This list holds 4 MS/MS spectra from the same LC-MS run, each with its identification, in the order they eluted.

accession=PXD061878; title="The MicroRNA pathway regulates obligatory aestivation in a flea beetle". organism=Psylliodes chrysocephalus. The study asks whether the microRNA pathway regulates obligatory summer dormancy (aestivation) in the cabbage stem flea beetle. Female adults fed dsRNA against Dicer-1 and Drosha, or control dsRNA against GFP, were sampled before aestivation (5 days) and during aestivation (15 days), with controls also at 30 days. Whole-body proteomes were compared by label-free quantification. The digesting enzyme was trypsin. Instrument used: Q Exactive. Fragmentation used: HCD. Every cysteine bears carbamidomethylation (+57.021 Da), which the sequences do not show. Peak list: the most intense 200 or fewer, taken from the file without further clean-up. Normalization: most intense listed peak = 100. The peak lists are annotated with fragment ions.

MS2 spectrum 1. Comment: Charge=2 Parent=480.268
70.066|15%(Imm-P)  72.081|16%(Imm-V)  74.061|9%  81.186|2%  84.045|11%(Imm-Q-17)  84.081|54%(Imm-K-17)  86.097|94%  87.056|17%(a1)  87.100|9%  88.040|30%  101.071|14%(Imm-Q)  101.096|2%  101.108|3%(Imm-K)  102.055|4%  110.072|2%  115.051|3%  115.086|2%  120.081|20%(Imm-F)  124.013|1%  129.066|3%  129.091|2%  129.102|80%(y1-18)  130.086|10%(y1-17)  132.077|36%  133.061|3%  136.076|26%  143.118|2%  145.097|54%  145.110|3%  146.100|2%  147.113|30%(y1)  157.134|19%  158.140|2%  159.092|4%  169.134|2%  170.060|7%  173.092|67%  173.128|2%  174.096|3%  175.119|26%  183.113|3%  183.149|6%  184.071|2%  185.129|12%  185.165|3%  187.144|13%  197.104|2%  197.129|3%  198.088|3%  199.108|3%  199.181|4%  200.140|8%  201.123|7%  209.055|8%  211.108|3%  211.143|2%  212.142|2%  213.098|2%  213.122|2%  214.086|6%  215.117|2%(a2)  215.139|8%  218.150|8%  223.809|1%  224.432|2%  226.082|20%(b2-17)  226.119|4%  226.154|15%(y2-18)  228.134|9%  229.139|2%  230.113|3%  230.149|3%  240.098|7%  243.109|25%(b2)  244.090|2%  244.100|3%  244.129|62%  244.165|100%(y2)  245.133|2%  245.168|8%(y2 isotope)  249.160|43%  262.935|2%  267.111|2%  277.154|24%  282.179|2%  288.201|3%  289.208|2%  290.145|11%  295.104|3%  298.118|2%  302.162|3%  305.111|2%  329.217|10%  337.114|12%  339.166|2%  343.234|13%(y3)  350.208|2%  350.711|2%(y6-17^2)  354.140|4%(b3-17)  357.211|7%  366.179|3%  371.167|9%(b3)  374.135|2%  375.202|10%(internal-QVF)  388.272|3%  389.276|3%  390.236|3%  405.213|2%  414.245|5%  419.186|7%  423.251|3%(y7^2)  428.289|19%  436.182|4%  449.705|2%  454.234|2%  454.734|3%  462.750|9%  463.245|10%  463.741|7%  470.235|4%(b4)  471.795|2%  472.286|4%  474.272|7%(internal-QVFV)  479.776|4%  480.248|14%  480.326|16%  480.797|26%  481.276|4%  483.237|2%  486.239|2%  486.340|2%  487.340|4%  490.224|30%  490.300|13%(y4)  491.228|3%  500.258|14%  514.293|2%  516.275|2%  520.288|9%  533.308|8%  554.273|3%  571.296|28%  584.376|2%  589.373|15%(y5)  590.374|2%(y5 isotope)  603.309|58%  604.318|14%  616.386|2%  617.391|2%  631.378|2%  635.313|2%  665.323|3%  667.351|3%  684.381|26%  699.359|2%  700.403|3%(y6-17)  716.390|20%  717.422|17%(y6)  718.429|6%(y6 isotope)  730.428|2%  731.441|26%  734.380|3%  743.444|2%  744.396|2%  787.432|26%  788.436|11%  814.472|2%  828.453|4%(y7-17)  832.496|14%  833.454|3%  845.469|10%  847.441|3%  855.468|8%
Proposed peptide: NQQVFVPK
Certainty: 0.99
Theoretical neutral mass: 958.5236 Da | Bond coverage: 7 of 7 | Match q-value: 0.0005 | Species: Psylliodes chrysocephalus | Precursor neutral mass: 958.521 Da
Further peaks fit a co-eluting peptide: TAAILAEDR, 2+, precursor 480.26. Ions: b2 (173.092), y1 (175.119), b3 (244.129), y2 (290.145), b4 (357.211), y3 (419.186), y4 (490.224), y5 (603.309), y6 (716.390), y7 (787.432)

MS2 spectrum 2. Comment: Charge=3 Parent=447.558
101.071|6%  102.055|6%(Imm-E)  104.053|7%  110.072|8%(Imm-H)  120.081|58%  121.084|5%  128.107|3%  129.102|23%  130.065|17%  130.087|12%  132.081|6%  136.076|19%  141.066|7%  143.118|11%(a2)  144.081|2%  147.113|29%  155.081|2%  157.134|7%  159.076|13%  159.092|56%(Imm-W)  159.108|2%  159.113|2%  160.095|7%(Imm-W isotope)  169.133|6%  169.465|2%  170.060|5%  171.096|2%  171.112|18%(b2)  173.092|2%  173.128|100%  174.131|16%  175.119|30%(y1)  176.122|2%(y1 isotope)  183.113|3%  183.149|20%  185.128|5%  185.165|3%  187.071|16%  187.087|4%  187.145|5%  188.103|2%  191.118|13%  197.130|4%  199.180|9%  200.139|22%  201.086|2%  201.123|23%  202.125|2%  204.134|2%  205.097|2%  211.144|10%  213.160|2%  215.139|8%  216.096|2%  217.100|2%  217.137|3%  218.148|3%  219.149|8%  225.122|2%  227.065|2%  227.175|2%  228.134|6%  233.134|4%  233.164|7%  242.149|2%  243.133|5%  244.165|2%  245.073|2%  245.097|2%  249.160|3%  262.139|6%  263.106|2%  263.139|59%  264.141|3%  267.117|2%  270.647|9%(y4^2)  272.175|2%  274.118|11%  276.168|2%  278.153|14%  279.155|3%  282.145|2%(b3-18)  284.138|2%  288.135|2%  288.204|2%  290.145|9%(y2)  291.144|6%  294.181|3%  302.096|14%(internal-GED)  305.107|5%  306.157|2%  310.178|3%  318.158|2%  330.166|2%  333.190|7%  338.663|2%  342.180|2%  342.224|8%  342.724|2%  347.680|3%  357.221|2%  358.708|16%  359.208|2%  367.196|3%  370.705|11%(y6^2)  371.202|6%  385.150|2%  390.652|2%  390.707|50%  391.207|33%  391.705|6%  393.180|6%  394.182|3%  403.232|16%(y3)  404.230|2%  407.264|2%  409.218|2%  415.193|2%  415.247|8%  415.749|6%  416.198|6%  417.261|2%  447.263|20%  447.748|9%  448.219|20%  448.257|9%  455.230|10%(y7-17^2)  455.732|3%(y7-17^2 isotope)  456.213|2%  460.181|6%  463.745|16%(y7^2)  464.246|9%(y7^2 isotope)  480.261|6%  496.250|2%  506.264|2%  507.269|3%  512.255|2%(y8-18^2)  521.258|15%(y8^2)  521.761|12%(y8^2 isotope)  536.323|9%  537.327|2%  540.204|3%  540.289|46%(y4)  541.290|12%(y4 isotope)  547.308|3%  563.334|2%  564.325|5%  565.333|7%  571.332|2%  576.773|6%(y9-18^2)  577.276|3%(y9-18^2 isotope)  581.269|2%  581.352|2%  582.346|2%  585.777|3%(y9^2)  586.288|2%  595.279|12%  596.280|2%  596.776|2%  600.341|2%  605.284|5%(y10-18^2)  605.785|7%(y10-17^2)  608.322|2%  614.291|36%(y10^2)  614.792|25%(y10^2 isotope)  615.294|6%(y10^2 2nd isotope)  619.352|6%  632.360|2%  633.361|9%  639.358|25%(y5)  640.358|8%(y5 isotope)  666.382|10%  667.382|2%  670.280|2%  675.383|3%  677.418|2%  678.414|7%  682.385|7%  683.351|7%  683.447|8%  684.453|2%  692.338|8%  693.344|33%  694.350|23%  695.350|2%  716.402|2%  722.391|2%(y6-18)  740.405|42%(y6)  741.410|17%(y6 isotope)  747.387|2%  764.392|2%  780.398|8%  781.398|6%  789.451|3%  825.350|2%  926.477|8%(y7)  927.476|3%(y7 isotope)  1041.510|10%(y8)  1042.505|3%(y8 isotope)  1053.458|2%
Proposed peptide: IGEDWTVHLDR
Certainty: 0.99
Theoretical neutral mass: 1339.6521 Da | Bond coverage: 10 of 10 | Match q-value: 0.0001 | Species: Psylliodes chrysocephalus | Precursor neutral mass: 1339.652 Da

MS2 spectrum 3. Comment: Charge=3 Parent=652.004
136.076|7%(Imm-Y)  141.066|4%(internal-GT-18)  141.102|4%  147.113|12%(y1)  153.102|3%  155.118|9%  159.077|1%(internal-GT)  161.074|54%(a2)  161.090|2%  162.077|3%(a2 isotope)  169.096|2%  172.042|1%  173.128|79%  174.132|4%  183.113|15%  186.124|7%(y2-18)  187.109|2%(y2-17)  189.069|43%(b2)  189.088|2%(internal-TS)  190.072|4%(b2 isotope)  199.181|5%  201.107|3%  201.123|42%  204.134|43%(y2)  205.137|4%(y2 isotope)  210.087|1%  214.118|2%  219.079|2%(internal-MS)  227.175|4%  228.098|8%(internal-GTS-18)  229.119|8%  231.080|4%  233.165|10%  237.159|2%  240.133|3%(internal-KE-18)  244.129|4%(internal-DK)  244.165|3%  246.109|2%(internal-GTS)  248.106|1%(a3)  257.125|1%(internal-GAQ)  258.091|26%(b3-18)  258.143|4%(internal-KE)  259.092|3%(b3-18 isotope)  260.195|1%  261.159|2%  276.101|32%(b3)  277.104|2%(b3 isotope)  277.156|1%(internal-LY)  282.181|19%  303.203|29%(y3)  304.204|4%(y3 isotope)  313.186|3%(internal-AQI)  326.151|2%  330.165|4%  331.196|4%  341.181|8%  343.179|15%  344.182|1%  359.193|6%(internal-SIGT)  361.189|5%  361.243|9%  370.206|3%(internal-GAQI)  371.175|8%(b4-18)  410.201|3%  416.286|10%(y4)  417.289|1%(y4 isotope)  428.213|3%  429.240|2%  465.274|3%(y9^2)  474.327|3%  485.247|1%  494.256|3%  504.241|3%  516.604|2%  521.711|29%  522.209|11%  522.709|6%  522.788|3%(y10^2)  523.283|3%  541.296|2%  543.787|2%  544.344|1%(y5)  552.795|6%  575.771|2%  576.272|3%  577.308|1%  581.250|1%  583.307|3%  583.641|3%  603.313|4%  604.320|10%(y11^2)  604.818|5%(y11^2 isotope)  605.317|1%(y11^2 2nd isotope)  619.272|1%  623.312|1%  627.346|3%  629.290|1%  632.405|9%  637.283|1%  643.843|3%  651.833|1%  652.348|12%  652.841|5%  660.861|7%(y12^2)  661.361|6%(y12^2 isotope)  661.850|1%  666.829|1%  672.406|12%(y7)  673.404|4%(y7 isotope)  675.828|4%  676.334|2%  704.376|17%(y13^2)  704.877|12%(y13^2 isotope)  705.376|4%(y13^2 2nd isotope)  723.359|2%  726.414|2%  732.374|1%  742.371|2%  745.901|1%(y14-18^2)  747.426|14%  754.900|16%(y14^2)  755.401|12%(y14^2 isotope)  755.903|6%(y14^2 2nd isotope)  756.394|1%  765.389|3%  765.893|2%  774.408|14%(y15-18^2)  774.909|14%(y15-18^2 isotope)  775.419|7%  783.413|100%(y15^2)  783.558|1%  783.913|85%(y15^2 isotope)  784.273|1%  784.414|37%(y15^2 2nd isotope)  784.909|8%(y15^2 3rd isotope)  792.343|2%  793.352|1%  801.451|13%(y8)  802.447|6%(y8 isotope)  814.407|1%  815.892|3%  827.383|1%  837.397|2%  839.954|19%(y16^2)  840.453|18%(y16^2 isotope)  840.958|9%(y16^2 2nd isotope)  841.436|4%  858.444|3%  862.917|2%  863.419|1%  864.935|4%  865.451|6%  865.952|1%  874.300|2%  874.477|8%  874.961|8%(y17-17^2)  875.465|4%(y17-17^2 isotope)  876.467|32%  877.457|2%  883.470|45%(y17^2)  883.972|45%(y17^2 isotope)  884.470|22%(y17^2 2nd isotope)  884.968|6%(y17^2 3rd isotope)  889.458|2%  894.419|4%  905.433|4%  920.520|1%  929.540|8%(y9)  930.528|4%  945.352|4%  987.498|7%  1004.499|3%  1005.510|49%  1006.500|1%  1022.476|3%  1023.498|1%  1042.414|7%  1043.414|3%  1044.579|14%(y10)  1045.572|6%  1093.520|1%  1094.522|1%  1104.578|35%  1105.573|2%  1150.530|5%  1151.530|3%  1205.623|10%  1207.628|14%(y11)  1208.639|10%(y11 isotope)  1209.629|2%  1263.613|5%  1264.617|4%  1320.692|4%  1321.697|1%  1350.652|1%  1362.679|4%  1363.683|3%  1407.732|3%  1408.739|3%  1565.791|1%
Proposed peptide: GMSIGTSLYDKEGAQIVGK
Certainty: 0.99
Theoretical neutral mass: 1952.9877 Da | Bond coverage: 16 of 18 | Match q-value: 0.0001 | Species: Psylliodes chrysocephalus | Precursor neutral mass: 1952.990 Da
Further peaks fit a co-eluting peptide: VTVEEDGTITIK, 2+, precursor 652.85. Ions: b2 (201.123), y2 (260.195), y3 (361.243), y4 (474.327), y7 (747.426), y8 (876.467), y9 (1005.510), y10 (1104.578), y11 (1205.623)

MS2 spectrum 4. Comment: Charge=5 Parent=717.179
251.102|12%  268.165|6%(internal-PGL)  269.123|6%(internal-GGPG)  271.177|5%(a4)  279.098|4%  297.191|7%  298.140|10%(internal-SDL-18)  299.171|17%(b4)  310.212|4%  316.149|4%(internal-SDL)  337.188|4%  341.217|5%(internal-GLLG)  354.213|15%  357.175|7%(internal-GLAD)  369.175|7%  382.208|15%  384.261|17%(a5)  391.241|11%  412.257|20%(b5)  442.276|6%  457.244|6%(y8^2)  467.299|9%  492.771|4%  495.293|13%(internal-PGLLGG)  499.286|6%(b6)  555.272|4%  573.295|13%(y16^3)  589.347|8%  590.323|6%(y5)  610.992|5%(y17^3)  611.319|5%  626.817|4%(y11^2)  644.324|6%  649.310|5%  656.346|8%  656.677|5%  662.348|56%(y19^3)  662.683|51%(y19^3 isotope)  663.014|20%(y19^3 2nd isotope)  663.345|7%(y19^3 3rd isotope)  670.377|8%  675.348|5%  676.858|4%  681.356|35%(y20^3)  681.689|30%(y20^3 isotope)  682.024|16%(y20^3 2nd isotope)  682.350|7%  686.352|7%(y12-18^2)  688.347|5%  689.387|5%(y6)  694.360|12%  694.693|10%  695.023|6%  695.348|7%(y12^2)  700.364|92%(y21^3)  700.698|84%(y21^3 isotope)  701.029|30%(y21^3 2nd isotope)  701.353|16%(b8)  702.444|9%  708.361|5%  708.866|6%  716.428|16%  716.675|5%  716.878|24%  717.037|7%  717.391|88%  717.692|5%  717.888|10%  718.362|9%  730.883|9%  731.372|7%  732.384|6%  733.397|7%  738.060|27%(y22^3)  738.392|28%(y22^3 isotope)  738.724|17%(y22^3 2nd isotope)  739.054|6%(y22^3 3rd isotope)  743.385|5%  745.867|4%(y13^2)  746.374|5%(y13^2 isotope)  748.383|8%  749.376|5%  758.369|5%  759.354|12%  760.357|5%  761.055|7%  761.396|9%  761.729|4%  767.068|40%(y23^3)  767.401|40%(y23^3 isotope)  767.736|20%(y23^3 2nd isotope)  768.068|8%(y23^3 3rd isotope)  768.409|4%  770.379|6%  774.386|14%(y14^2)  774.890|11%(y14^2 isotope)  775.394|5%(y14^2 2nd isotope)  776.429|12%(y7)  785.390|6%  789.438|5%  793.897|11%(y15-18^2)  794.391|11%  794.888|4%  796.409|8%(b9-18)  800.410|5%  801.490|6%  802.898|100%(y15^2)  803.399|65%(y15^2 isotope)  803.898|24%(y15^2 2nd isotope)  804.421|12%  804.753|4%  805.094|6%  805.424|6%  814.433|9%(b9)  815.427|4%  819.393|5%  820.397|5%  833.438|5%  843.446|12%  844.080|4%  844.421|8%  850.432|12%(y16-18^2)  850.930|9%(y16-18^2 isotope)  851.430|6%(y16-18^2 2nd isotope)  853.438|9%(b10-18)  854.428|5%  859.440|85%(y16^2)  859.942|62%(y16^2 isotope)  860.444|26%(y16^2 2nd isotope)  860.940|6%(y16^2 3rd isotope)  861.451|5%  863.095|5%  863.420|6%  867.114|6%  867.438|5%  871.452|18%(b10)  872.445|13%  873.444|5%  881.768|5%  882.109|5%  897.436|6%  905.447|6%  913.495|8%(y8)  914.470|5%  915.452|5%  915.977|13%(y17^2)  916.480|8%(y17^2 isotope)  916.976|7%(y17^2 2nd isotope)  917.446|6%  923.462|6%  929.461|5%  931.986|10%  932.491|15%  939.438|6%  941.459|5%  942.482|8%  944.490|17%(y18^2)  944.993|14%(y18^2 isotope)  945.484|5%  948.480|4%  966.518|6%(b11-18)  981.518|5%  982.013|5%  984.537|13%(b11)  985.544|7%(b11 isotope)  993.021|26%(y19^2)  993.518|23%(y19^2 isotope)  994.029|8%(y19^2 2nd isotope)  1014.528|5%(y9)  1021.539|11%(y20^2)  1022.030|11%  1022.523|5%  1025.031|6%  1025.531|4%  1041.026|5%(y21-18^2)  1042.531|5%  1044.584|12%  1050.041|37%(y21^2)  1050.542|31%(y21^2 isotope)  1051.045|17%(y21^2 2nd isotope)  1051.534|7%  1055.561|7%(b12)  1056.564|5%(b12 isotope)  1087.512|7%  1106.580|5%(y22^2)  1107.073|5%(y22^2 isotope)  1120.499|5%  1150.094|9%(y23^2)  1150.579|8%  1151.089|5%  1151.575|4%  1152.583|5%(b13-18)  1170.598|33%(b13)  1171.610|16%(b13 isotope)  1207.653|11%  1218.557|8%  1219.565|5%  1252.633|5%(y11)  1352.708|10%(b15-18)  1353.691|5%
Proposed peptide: GALGLSSDLGLADISLGGPGLLGGTHTHTHSVSTINR
Certainty: 0.99
Theoretical neutral mass: 3580.8598 Da | Bond coverage: 27 of 36 | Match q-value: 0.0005 | Species: Psylliodes chrysocephalus | Precursor neutral mass: 3580.859 Da